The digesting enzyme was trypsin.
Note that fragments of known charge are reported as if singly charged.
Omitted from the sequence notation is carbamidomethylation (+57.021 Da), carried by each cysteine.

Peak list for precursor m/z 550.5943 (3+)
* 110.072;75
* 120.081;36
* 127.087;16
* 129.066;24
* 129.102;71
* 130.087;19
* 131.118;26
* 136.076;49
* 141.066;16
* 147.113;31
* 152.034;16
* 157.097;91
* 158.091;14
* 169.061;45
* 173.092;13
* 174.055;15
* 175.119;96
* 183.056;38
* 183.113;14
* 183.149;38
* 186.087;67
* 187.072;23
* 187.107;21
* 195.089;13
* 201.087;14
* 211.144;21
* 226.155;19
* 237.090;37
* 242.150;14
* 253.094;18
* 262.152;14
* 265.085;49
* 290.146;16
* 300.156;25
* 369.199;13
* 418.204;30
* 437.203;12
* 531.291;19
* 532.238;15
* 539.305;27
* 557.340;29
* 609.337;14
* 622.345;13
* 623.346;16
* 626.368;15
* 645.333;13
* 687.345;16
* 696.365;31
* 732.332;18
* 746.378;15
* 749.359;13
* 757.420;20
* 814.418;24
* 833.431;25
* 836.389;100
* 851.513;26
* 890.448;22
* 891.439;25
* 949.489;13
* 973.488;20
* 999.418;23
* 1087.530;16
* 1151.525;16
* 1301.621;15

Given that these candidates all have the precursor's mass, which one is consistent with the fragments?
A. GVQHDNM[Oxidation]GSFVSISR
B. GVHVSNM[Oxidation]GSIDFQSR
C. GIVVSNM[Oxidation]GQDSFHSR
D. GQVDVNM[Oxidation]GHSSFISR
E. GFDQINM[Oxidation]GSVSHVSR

Pick D, GQVDVNM[Oxidation]GHSSFISR. Ion types: b and y; matched: 3 for A, 3 for B, 2 for C, 8 for D and 2 for E.

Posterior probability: 99%
Annotated peaks: y1 175.12 | y2 262.15 | y5 609.34 | y6 696.37 | y7 833.43 | y8 890.45 | y10 1151.53 | b2 186.09 | y9-CH4SO 973.49 | y10-CH4SO 1087.53 | y12-CH4SO 1301.62 | b2-NH3 169.06 | a2 158.09 | imm H 110.07 | imm F 120.08